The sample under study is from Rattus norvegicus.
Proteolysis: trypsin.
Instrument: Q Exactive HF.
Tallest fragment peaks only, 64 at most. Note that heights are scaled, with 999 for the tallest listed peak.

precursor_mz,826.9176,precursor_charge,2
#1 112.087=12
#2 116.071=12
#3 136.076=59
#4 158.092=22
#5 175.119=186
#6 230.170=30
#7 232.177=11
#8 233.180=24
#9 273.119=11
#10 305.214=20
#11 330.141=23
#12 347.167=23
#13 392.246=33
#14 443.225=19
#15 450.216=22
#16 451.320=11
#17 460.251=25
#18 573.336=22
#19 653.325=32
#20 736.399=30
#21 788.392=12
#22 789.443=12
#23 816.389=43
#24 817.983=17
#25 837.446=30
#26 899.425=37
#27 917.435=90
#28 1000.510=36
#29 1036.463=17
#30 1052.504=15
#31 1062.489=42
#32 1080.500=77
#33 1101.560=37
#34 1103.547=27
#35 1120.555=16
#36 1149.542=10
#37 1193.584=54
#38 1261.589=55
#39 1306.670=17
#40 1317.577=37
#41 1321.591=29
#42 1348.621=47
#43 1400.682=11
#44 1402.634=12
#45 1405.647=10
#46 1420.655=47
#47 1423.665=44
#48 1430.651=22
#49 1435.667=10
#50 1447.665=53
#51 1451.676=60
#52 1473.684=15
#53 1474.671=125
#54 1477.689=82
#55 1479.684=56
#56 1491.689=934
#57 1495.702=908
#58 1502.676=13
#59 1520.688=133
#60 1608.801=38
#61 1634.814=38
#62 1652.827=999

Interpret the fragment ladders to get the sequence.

Neutral precursor mass: 1651.821 Da, from m/z 826.9176 at charge 2+.

For the y series, read from the C-terminus and start from water plus a proton (19.018):
y1 175.119: +156.101 = R
y3 347.167: +172.048 = a gap (could be D + G, in either order)
y4 460.251: +113.084 = L/I
y5 573.336: +113.085 = L/I
y6 736.399: +163.063 = Y
y7 837.446: +101.047 = T
y8 1000.510: +163.064 = Y
y9 1101.560: +101.050 = T
y10 1261.589: +160.029 = C(+57.02)
From: last y ion; to: whole peptide (MH+); difference: 391.24 = S with the terminal +304.21

b series from the N-terminal end, starting value H+ (1.007):
b1 392.246: +391.239 = S with the terminal +304.21
b3 653.325: +261.079 = a gap (could be C(+57.02) + T, or M(+15.99) + N, in either order)
b4 816.389: +163.064 = Y
b5 917.435: +101.046 = T
b6 1080.500: +163.065 = Y
b7 1193.584: +113.084 = L/I
b8 1306.670: +113.086 = L/I
Gap between the last b ion and the whole peptide (MH+, less water): 328.15 = a stretch of undetermined residues

Putting the steps together: [TMTpro]-SC[Carbamidomethyl]TYTYLL<gap 172.048>R. This is not a full sequence. L = Leu or Ile.

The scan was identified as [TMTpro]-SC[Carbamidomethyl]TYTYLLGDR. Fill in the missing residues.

The gap of 172.048 is GD, calculated 172.048.
Whole peptide: calculated 1651.820 Da, measured 1651.821.

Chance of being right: 99%
Peak annotations: 112.09 is imm R-17; 136.08 is imm Y; 158.09 is y1-17; 175.12 is y1; 273.12 is y2-17; 305.21 is whole tag; 330.14 is y3-17; 347.17 is y3; 392.25 is b1; 443.23 is y4-17; 460.25 is y4; 573.34 is y5; 653.33 is b3; 736.40 is y6; 788.39 is a4; 816.39 is b4; 837.45 is y7; 899.43 is b5-18; 917.44 is b5; 1000.51 is y8; 1052.50 is a6; 1062.49 is b6-18; 1080.50 is b6; 1101.56 is y9; 1193.58 is b7; 1261.59 is y10; 1306.67 is b8; 1652.83 is precursor